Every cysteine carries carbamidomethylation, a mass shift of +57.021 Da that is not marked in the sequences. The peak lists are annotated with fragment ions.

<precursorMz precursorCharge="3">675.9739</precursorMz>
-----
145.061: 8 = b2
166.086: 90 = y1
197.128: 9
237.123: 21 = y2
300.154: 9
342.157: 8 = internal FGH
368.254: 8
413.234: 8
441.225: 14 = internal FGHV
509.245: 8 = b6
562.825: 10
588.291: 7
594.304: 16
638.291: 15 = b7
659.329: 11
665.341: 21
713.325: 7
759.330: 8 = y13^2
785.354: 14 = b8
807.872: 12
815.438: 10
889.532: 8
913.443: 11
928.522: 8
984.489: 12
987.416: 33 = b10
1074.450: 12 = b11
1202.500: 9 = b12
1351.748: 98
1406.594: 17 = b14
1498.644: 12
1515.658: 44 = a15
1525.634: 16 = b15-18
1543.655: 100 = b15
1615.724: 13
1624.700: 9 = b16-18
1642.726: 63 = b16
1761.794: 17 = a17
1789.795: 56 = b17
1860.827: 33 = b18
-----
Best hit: SGGGIHEFSDSQFGHVFAF
Est. probability: 99%
Elemental formula: C93H124N24O28; Calculated mass: 2024.9017 Da; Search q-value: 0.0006; Observed mass: 2024.900 Da; Peptide ends: one end was not made by the enzyme

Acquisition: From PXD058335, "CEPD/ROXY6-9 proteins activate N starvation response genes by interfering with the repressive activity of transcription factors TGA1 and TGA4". Organism(s): Arabidopsis thaliana. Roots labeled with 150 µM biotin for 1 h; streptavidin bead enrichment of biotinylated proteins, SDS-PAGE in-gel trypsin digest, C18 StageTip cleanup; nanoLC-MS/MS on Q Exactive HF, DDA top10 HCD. Sample conditions: strain: Col-0; material: root; treatment: biotin 150 µM, 1 h; extract: streptavidin pull-down of biotinylated proteins. The digestion used trypsin. These spectra were measured on Q Exactive HF. Fragment peaks have been charge-reduced to 1+ wherever their charge could be determined.